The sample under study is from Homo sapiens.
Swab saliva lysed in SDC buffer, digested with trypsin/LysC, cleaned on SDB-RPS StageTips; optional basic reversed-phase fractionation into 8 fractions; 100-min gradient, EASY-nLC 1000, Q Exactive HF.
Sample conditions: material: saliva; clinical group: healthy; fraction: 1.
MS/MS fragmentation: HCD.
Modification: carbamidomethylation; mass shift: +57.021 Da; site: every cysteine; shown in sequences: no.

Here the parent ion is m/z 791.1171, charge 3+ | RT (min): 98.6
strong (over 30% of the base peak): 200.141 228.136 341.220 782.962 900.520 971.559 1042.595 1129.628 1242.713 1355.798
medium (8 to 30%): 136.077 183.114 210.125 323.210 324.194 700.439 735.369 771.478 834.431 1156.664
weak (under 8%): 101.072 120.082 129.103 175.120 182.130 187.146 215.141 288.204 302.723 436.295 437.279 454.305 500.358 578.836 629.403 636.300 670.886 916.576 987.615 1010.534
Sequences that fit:
1. (+43.01)-SFQVKRQVLLSAAEAAEVILR	90%
PTMs: carbamylation on the N-terminus
Formula: C105H179N31O31
Error: -3.7 ppm
Intensity explained: 77%
Source protein: T-complex protein 1 subunit beta (CCT2, P78371)
Taxon: Homo sapiens
Order taken from the database: S1-V8, V18-I19
Peak labels: y1 at 175.120, y2 at 288.204, y4 at 500.358, y5 at 629.403, y6 at 700.439, y7 at 771.478, y8 at 900.520, y9 at 971.559, y10 at 1042.595, y11 at 1129.628, y12 at 1242.713, y13 at 1355.798, y15-H2O++ at 782.962, int QV-CO at 200.141, int QV at 228.136, int QVL at 341.220, int QVLL at 454.305, Imm-Q at 101.072, Imm-F at 120.082